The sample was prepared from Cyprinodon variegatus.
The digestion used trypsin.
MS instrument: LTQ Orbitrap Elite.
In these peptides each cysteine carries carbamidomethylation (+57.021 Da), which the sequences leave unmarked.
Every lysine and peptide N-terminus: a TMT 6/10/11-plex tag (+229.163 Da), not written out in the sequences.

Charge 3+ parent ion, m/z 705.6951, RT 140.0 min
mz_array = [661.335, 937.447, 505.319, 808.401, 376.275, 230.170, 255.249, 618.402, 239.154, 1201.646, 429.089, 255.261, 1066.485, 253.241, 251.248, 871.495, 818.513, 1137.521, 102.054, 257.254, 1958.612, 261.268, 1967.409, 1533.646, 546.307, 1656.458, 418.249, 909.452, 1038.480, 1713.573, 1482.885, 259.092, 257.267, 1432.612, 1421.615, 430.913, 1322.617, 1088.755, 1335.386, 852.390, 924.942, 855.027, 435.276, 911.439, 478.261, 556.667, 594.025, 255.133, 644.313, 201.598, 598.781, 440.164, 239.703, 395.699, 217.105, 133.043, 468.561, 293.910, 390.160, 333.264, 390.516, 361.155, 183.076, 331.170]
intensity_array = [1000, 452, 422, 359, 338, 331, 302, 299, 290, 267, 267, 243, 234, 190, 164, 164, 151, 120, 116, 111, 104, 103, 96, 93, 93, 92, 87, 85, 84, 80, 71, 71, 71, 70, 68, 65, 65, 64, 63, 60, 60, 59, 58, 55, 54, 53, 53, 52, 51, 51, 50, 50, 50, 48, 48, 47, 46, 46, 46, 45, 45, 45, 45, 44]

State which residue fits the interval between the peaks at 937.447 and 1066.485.
It works out to 129.038, which fits glutamate (E) (residue mass 129.043).

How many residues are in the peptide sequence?
14 residues long.

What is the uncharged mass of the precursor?
Take the m/z, subtract 1.00728, multiply what remains by 3, and you get 2114.063 Da.

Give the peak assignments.
102.054 imm. E, 133.043 imm. C(cam), 230.170 tag ion, 259.092 EE internal, 361.155 CSL internal, 376.275 y1, 418.249 b2, 505.319 y2, 546.307 b3, 618.402 y3, 644.313 b4-17, 661.335 b4, 808.401 b5, 818.513 y5, 909.452 a6, 937.447 b6, 1066.485 b7, 1137.521 b8

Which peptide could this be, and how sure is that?
STQDFEEACSLLEK [high, 99%]

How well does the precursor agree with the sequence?
The calculated m/z equals 705.6942; accordingly, the error equals +1.3 ppm.

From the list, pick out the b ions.
b2, b3, b4, b5, b6, b7 and b8.

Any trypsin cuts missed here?
No, none.